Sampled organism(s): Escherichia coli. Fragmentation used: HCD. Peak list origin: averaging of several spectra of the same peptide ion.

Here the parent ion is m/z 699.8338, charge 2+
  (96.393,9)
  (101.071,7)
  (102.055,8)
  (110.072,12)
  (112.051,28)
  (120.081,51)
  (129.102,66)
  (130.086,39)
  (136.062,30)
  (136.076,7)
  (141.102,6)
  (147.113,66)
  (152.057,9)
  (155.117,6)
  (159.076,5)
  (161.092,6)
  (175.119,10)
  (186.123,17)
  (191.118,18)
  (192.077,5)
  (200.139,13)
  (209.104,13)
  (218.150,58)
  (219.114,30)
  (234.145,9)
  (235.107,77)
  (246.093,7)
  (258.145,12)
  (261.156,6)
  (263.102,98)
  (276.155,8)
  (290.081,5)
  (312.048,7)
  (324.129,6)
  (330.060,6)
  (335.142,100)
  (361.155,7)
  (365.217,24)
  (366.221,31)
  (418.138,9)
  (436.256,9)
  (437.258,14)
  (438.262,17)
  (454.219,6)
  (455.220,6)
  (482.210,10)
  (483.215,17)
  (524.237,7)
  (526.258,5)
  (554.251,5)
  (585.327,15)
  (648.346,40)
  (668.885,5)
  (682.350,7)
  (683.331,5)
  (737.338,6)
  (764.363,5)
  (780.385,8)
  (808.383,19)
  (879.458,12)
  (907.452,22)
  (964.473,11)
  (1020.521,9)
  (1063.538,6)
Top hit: TSM[Oxidation]VSLC[Carbamidomethyl]EQLSK
ID confidence: good, 90%
Other contenders: n/a
Chemical formula: C56H99N15O22S2
Theoretical neutral mass: 1397.6531 Da
Intensity explained: 19%
Protein: Ribosomal protein uS12 methylthiotransferase RimO (rimO, P0AEI4)
Residues the ladder does not order: T1-M3, S5-L6, C7-L10
Assignments: 147.113 y1, 129.102 y1-H2O, 130.086 y1-NH3, 964.473 y8, 234.145 y2, 102.055 immonium E, 101.071 immonium Q, 1063.538 y9, 161.092 a2, 764.363 y6